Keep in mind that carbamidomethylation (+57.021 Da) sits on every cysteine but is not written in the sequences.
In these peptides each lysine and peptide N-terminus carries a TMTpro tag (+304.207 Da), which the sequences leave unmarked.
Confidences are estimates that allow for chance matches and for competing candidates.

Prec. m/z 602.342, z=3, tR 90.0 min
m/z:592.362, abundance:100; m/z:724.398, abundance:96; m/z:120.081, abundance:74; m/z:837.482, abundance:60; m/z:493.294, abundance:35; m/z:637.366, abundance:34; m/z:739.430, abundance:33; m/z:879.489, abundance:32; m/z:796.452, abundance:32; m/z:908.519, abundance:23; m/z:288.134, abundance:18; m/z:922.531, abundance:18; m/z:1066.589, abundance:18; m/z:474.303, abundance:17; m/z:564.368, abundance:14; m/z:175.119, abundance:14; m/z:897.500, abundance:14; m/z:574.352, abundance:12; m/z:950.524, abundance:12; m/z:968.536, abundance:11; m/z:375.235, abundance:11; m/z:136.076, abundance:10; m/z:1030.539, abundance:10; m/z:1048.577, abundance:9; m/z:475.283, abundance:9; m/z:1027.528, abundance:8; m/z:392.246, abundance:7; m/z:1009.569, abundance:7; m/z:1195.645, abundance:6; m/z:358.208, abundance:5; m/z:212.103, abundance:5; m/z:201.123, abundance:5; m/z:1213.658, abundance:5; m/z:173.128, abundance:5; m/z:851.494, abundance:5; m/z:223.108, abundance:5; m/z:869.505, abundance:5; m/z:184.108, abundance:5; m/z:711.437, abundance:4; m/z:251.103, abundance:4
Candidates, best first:
  STVFGTALSYVSLR | 0.99
PTMs: only the fixed ones; Chemical formula: C76[13C]7H134N18[15N]2O24; Calculated mass: 1804.0055 Da; Explained intensity: 91%; Backbone bonds with an ion: 12 of 13; Organism: Rattus norvegicus; Observed mass: 1804.004 Da
What each peak is:
592.362,b(3)
724.398,y(6)
120.081,immonium F
837.482,y(7)
493.294,b(2)
637.366,y(5)
739.430,b(4)
879.489,b(6)-H2O
796.452,b(5)
908.519,y(8)
1066.589,y(10)
474.303,y(4)
564.368,a(3)
175.119,y(1)
897.500,b(6)
574.352,b(3)-H2O
950.524,b(7)-H2O
968.536,b(7)
375.235,y(3)
136.076,immonium Y
1048.577,y(10)-H2O
475.283,b(2)-H2O
392.246,b(1)
1009.569,y(9)
1195.645,y(11)-H2O
358.208,y(3)-NH3
201.123,internal TV
1213.658,y(11)
173.128,internal TV-CO
223.108,internal SY-CO
869.505,a(6)
711.437,a(4)
251.103,internal SY

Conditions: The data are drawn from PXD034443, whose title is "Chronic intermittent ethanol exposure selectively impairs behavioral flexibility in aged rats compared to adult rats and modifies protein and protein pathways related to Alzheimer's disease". The sample analysed here came from Rattus norvegicus. Conditions of this sample: material: hippocampus; time: aged (70 weeks old at start); tmt mix: ethanol gavage and water gavage rats; fraction: 21. Digest: trypsin. Note that the instrument was Q Exactive HF.